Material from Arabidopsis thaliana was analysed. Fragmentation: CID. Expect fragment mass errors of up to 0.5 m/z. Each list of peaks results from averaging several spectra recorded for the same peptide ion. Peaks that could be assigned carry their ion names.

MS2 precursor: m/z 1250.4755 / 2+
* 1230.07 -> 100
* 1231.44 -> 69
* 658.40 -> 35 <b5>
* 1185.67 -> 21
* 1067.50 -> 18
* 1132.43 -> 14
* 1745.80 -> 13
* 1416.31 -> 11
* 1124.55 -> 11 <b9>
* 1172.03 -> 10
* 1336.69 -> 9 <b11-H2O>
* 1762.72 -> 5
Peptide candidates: {"[+28.0313]-QK[+28.0313]DDDSS[+79.9663]PDDDDDY[+79.9663]NIDRK[+28.0313]": "very weak", "[+28.0313]-QK[+28.0313]DDDS[+79.9663]S[+79.9663]PDDDDDYNIDRK[+28.0313]": "very weak", "[+28.0313]-QK[+28.0313]DDDS[+79.9663]SPDDDDDY[+79.9663]NIDRK[+28.0313]": "very weak"}
The fragments leave the site open.